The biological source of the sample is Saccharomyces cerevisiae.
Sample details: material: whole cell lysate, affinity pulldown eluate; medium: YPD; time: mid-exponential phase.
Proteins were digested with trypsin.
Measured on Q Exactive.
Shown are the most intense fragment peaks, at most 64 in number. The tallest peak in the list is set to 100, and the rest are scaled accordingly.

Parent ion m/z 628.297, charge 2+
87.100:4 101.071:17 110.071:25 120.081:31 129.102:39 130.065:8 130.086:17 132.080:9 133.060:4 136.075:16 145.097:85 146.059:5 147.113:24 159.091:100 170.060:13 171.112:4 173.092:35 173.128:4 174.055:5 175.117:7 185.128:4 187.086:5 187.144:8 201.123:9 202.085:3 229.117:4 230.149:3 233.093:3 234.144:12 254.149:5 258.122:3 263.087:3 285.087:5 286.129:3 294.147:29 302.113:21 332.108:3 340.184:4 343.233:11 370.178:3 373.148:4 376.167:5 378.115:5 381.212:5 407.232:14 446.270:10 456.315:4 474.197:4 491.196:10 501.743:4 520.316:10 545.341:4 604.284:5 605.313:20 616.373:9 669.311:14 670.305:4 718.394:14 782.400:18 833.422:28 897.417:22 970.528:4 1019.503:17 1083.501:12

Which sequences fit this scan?
TAWDLC(mmts)LLM(ox)K
Estimated confidence: almost certain
Not ruled out: nothing close

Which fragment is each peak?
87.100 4 unassigned
101.071 17 unassigned
110.071 25 unassigned
120.081 31 unassigned
129.102 39 y1-H2O
130.065 8 unassigned
130.086 17 y1-NH3
132.080 9 unassigned
133.060 4 unassigned
136.075 16 unassigned
145.097 85 a2
146.059 5 unassigned
147.113 24 y1
159.091 100 imm W
170.060 13 unassigned
171.112 4 unassigned
173.092 35 b2
173.128 4 unassigned
174.055 5 unassigned
175.117 7 unassigned
185.128 4 unassigned
187.086 5 unassigned
187.144 8 unassigned
201.123 9 int(DL-CO)
202.085 3 unassigned
229.117 4 int(DL)
230.149 3 y2-CH4SO
233.093 3 unassigned
234.144 12 unassigned
254.149 5 unassigned
258.122 3 int(AW)
263.087 3 int(LC(mmts))
285.087 5 unassigned
286.129 3 unassigned
294.147 29 y2
302.113 21 int(WD)
332.108 3 unassigned
340.184 4 unassigned
343.233 11 y3-CH4SO
370.178 3 unassigned
373.148 4 int(AWD)
376.167 5 unassigned
378.115 5 int(DLC(mmts))
381.212 5 unassigned
407.232 14 y3
446.270 10 unassigned
456.315 4 y4-CH4SO
474.197 4 b4
491.196 10 int(DLC(mmts)L)
501.743 4 unassigned
520.316 10 y4
545.341 4 unassigned
604.284 5 unassigned
605.313 20 y5-CH4SO
616.373 9 unassigned
669.311 14 y5
670.305 4 unassigned
718.394 14 y6-CH4SO
782.400 18 y6
833.422 28 y7-CH4SO
897.417 22 y7
970.528 4 unassigned
1019.503 17 y8-CH4SO
1083.501 12 y8

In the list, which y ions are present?
y1, y2, y3, y4, y5, y6, y7 and y8.

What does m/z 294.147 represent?
m/z 294.147 corresponds to y2, i.e. the last 2 residues (MK), charge 1+.